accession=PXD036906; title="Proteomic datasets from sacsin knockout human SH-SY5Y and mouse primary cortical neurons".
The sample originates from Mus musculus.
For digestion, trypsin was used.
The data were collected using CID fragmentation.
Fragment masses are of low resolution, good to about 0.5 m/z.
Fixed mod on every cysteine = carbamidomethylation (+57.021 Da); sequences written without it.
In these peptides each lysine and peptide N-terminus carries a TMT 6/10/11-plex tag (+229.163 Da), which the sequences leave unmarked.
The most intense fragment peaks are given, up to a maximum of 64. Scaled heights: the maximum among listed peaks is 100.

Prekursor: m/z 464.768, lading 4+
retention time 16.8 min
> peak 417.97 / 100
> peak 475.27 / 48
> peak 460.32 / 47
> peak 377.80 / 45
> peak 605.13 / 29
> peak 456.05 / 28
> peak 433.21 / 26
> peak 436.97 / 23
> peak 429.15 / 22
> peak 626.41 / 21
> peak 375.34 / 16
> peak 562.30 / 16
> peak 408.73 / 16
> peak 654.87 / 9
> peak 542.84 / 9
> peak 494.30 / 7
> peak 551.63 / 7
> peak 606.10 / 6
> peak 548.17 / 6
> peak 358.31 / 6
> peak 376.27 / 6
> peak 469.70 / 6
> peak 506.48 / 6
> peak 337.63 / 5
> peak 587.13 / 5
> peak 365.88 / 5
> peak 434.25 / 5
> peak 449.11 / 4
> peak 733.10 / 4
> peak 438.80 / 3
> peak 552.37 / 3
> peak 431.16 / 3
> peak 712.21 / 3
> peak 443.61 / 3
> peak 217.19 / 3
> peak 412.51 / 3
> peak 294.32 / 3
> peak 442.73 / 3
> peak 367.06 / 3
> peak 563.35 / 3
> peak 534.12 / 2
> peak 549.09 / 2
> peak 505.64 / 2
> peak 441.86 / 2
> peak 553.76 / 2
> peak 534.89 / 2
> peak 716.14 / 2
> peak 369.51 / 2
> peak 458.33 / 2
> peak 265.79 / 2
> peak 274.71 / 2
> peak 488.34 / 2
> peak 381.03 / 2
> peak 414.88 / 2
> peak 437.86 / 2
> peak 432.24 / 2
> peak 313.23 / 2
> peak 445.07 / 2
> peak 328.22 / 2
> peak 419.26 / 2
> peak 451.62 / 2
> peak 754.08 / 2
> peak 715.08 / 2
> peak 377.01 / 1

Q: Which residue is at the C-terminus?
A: Lysine, i.e. K.

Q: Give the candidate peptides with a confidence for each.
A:
1. RRPDQQLQGDGK (confidence 99%)

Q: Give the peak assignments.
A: 375.34 [b7+++], 377.80 [b4++], 417.97 [b8+++], 433.21 [y2], 434.25 [y2 M+1], 436.97 [b9+++], 460.32 [p-H2O++++], 475.27 [b10+++], 542.84 [y8-H2O++], 548.17 [y3], 549.09 [y3 M+1], 562.30 [b7++], 605.13 [y4], 606.10 [y4 M+1], 626.41 [b8++], 654.87 [b9++]

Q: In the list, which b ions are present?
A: b4, b7, b8, b9 and b10.

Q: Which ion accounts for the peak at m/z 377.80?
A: The peak at m/z 377.80 belongs to b4++, i.e. the first 4 residues (RRPD), charge 2+.

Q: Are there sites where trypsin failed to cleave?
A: 1: after R1.